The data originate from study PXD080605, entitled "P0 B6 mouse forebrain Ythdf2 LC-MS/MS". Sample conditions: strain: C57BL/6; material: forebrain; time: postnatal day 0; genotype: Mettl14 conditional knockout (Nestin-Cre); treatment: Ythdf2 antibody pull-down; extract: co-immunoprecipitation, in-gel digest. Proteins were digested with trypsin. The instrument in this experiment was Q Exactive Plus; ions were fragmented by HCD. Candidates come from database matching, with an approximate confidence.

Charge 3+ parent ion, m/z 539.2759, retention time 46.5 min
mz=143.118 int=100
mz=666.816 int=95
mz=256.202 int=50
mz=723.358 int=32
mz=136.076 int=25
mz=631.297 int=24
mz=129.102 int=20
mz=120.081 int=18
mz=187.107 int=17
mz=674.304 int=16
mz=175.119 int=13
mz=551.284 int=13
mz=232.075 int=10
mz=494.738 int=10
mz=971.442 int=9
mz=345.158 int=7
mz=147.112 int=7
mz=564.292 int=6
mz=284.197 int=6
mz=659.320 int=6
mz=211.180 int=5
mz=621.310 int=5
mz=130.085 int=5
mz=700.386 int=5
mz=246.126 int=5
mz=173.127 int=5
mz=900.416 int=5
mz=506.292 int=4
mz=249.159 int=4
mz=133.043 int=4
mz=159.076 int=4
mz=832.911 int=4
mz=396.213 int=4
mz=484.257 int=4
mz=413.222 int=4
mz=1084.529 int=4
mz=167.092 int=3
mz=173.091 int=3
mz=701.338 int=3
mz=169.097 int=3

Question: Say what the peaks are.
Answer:
175.119	y1
674.304	y6
494.738	y9++
551.284	y10++
631.297	y11++
666.816	y12++
723.358	y13++
284.197	b2
900.416	y8-NH3
971.442	y9-NH3
1084.529	y10-NH3
143.118	a1
256.202	a2
159.076	internal-AS
232.075	internal-AC[Carbamidomethyl]
345.158	internal-LAC[Carbamidomethyl]
133.043	C(cam) immonium

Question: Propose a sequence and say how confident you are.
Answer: [Carbamidomethyl]-LLAC[Carbamidomethyl]IASRPGQC[Carbamidomethyl]GR (prob. 0.85)